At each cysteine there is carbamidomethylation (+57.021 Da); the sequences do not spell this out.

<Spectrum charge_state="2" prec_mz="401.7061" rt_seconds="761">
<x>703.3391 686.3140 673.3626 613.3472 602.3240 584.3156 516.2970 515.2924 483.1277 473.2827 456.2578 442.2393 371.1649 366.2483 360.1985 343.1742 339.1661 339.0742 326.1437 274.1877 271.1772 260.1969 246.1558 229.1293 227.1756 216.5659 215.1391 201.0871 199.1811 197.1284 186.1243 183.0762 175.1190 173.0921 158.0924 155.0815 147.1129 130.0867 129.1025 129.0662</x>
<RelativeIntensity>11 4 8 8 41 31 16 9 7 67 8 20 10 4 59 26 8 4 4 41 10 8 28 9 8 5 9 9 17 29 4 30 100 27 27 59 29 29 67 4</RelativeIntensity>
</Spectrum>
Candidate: EAELNAR (prob. 99%)
PTMs: none
Matched intensity: 53%
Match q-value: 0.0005
Measured neutral mass: 801.398 Da
Fragment matches:
ion	m/z
y1	175.1190
y2	246.1558
y3	360.1985
y4	473.2827
y5	602.3240
y6	673.3626
b2	201.0871
y1-17	158.0924
y2-17	229.1293
y3-17	343.1742
y4-17	456.2578
y5-18	584.3156
b2-18	183.0762
a2	173.0921

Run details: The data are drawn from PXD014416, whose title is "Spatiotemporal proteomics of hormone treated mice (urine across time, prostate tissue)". Organism(s): Mus musculus. The sample: material: prostate; treatment: untreated; time: 8 weeks. Digestion protease: trypsin. Mass spectrometer: Q Exactive. Fragmentation method: HCD.